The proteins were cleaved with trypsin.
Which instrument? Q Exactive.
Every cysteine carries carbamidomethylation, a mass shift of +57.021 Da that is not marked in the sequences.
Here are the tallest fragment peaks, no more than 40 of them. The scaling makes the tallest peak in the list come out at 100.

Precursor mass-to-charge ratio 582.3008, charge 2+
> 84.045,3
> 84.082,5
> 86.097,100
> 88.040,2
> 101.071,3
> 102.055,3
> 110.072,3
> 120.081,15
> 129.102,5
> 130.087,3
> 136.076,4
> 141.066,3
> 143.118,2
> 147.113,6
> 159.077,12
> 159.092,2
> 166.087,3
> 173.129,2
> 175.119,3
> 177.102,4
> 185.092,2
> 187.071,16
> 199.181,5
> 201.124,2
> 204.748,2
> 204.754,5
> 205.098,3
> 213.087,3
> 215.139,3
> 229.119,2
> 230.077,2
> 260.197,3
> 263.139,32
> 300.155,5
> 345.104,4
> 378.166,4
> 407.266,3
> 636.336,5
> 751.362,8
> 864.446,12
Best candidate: DAILDNDFLK - almost certain
PTMs: none
Formula: C52H82N12O18
Explained intensity: 69%
Neutral mass: 1162.587 Da
Order not shown by the fragments: D1-A2, N6-D7
Fragment annotation:
84.082	imm. K-NH3
86.097	imm. L/I
88.040	a1
120.081	imm. F
129.102	y1-H2O
130.087	y1-NH3
147.113	y1
159.077	a2
187.071	b2
201.124	internal LD-CO
229.119	internal LD
230.077	internal DN
260.197	y2
300.155	b3
345.104	internal DND
407.266	y3
636.336	y5
751.362	y6
864.446	y7